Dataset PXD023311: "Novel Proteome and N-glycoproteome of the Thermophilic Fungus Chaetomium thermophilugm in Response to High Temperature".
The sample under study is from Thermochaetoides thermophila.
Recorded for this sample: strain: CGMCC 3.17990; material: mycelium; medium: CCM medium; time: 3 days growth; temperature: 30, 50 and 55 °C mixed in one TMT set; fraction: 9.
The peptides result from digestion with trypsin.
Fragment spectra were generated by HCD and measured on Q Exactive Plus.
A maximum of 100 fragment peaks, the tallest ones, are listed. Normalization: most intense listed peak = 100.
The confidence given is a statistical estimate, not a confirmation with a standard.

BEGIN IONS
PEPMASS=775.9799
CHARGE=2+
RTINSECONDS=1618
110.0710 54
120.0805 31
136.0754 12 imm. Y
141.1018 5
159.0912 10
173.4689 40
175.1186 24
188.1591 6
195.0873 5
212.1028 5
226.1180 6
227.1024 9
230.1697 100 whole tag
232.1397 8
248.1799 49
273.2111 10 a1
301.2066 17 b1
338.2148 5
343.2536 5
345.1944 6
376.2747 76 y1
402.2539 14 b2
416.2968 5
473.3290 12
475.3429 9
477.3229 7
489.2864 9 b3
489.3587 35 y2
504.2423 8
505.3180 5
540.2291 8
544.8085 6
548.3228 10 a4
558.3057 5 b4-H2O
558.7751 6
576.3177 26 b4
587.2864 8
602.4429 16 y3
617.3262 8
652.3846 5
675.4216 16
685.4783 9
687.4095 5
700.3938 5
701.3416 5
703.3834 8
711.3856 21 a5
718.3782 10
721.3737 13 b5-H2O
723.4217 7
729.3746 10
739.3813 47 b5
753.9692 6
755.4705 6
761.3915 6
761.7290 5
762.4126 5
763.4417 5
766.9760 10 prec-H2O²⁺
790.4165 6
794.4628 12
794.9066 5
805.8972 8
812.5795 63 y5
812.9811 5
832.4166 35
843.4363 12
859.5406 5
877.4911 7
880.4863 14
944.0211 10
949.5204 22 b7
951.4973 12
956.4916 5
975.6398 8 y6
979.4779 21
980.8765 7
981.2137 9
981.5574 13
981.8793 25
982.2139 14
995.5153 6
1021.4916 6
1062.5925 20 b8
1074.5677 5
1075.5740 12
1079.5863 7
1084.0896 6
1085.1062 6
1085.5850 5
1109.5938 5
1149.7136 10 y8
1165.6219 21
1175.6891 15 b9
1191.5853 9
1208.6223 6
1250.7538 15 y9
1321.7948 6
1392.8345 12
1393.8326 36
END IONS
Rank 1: (+229.16)-ATSSYPLLLK(+229.16)
Est. probability: 99%
Chemical formula: C67[13C]8H125N13[15N]2O19
Monoisotopic mass: 1549.9485 Da
Mass error: -2.1 ppm
Intensity explained: 41%
Bond coverage: 8 of 9
Organism: Chaetomium thermophilum
Observed mass: 1549.945 Da
Order not shown by the fragments: P6-L7